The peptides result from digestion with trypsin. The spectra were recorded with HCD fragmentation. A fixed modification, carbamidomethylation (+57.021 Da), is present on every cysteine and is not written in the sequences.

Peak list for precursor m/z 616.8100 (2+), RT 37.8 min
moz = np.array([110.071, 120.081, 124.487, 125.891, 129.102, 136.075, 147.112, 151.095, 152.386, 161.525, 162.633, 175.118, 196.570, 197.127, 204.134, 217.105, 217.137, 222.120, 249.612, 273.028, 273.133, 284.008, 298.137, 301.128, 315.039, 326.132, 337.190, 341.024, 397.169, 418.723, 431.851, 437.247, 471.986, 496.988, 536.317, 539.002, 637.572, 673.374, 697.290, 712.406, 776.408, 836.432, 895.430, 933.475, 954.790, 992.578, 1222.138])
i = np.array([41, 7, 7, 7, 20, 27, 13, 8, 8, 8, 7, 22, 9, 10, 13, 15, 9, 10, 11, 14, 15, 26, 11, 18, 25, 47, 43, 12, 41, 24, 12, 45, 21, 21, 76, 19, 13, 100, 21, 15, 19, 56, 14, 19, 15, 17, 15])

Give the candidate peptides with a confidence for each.
* [Gln->pyro-Glu]-QDVAYHVVYR: 0.90

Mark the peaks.
y1 at 175.118; y3 at 437.247; y4 at 536.317; y5 at 673.374; y5++ at 337.190; y6 at 836.432; y6++ at 418.723; b3 at 326.132; b4 at 397.169; b6 at 697.290; b8 at 895.430; a3 at 298.137; YH-CO internal at 273.133; YH internal at 301.128; imm H at 110.071; imm Y at 136.075

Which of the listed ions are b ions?
b3, b4, b6 and b8.

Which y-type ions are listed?
y1, y3, y4, y5 and y6.

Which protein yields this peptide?
Xylosyl- and glucuronyltransferase LARGE2 (LARGE2, Q8N3Y3), residues 485 to 494.

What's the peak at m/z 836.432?
What appears at m/z 836.432 is y6, namely the last 6 residues (YHVVYR), charge 1+.